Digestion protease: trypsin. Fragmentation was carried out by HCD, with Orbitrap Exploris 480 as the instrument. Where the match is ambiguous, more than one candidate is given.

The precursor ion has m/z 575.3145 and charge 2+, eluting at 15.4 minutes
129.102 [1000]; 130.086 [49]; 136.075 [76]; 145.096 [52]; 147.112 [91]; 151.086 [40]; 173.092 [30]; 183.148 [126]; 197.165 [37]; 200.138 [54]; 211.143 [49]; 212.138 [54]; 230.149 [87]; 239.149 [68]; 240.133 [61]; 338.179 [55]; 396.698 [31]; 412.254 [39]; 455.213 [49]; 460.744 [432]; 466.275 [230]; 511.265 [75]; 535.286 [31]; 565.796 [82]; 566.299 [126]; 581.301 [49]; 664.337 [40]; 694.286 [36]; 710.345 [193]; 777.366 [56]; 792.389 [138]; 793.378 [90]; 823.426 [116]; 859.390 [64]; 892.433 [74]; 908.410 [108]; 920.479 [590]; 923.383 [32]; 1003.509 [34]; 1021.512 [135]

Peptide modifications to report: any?
No, none to report.

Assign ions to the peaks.
y1 +K at 147.112, y3 +YR at 466.275, y4 +D at 581.301, y5 +E at 710.345, y6 +I at 823.426, y7 +P at 920.479, y7^2+ at 460.744, y8^2+ +T at 511.265, b2 +KT at 230.149, b8 at 1003.509, y1-H2O at 129.102, y1-NH3 at 130.086, b2-H2O at 212.138, int PI-CO at 183.148, int PI at 211.143, int PIED at 455.213, imm. Y at 136.075

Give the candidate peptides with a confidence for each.
KTPIEDYRK (near certain, 99%)

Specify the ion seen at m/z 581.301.
m/z 581.301: y4, the last 4 residues (DYRK), charge 1+.

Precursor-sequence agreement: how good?
Referenced to the computed m/z of 575.3168, the error is -3.9 ppm.